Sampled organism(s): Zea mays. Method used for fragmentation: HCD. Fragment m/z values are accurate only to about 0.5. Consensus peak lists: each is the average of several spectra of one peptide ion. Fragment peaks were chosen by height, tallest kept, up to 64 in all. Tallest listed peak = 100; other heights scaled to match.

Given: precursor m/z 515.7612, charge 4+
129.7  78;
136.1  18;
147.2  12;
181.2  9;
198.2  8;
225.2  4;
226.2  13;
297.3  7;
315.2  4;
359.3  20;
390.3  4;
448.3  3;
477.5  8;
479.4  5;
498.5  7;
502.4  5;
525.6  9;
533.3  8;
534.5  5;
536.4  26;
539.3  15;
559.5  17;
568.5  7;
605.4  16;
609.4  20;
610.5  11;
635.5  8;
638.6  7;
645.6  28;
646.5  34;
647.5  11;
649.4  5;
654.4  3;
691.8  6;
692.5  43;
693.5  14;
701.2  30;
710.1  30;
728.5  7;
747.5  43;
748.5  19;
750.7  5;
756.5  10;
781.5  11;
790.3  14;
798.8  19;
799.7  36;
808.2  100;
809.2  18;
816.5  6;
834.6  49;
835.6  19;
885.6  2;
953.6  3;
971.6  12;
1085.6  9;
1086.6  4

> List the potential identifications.
1) MEGKPVEGFNHSTSSLLAR | high

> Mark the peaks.
| m/z | ion |
|---|---|
| 808.2 | y15²⁺ |
| 834.6 | y8 |
| 747.5 | y7 |
| 646.5 | y6 |
| 710.1 | y13²⁺ |
| 645.6 | y12²⁺ |
| 536.4 | b10-H2O²⁺ |
| 359.3 | y3 |
| 835.6 | y8 13C |
| 748.5 | y7 13C |
| 559.5 | y5 |
| 539.3 | y15³⁺ |
| 971.6 | y9 |
| 647.5 | y6 13C |
| 1085.6 | y10 |
| 477.5 | y9-H2O²⁺ |
| 816.5 | y8-H2O |
| 479.4 | b9-H2O²⁺ |
| 1086.6 | y10 13C |
| 953.6 | y9-H2O |

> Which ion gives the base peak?
The peak at m/z 808.2 is assigned to y15²⁺, which represents the last 15 residues (PVEGFNHSTSSLLAR), charge 2+.

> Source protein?
Glucose-6-phosphate isomerase, cytosolic (PHI1, P49105), residues 531 to 549.

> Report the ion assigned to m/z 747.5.
The ion observed at m/z 747.5 is y7. It represents the last 7 residues (TSSLLAR), charge 1+.